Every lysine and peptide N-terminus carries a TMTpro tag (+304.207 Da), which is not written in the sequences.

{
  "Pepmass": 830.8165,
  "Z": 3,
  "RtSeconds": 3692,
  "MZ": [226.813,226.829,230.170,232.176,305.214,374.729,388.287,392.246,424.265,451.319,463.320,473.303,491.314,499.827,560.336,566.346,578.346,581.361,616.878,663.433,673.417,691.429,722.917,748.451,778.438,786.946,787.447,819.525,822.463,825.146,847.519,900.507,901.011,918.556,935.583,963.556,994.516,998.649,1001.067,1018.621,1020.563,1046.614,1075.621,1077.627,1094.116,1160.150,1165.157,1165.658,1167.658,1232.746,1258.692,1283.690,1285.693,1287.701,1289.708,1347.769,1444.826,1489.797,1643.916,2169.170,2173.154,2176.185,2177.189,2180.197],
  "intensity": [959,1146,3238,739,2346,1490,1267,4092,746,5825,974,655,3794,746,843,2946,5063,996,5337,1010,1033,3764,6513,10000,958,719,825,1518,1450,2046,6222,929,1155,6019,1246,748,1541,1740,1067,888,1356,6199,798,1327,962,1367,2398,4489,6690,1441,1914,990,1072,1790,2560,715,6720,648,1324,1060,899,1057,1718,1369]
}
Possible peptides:
  SVSLGVAQPDAYKDK - 99%
Modified residues: only the fixed ones
Chemical formula: C93[13C]21H187N21[15N]6O33
Mass error: -1.4 ppm
Matched intensity: 70%
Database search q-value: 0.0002
Measured neutral mass: 2489.428 Da
Order not fixed by the main ion series: none
Peak labels:
| m/z | ion |
|---|---|
| 305.214 | tag ion |
| 392.246 | b1+ |
| 451.319 | y1+ |
| 463.320 | a2+ |
| 473.303 | b2-H2O+ |
| 491.314 | b2+ |
| 499.827 | y3++ |
| 560.336 | b3-H2O+ |
| 566.346 | y2+ |
| 578.346 | b3+ |
| 581.361 | y4++ |
| 616.878 | y5++ |
| 663.433 | a4+ |
| 673.417 | b4-H2O+ |
| 691.429 | b4+ |
| 722.917 | y7++ |
| 748.451 | b5+ |
| 778.438 | y8-NH3++ |
| 786.946 | y8++ |
| 787.447 | y8++ M+1 |
| 819.525 | a6+ |
| 822.463 | y9++ |
| 825.146 | prec-NH3+++ |
| 847.519 | b6+ |
| 900.507 | y11++ |
| 901.011 | y11++ M+1 |
| 918.556 | b7+ |
| 994.516 | internal-PDAYKD |
| 998.649 | y3+ |
| 1018.621 | a8+ |
| 1020.563 | b14++ |
| 1046.614 | b8+ |
| 1232.746 | y5+ |
| 1258.692 | b10+ |
| 1347.769 | y6+ |
| 1444.826 | y7+ |
| 1643.916 | y9+ |

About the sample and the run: Proteins were subjected to digestion with trypsin. MS instrument: Orbitrap Fusion Lumos.